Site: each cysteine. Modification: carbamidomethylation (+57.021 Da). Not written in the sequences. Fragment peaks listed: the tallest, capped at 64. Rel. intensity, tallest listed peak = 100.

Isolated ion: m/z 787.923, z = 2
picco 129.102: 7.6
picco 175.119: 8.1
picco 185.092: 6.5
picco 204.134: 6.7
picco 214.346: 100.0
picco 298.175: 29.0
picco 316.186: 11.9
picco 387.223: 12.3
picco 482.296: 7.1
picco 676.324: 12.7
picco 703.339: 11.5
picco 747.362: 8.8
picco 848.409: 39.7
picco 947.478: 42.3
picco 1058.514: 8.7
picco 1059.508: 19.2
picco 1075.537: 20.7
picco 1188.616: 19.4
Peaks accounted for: {"129.10": "y1-H2O", "185.09": "b2-H2O", "204.13": "y2", "298.18": "b3-H2O", "316.19": "b3", "387.22": "b4", "482.30": "b5-H2O", "676.32": "y7", "747.36": "y8", "848.41": "y9", "947.48": "y10", "1058.51": "y11-NH3", "1075.54": "y11", "1188.62": "y12"}
Peptide call: TTLALQVTASAQADGK - 99%
Elemental formula: C66H115N19O25 | Calculated monoisotopic mass: 1573.8312 Da | Cleavages seen: 8 of 15 | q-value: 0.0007 | Residues whose order the peaks leave open: T1-L3, S10-D14, G15-K16

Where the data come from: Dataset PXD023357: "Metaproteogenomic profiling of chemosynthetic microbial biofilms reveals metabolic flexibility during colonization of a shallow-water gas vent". Sample conditions: organism: microbial mat metagenome (Epsilon- and Gammaproteobacteria); material: filamentous microbial biofilm; setting: shallow-water marine gas vent, about 3 m depth; extract: total protein, Laemmli buffer and urea, in-gel trypsin digest; method: label-free nanoLC-MS/MS, C18, Q Exactive HF, data-dependent acquisition. Digest: trypsin.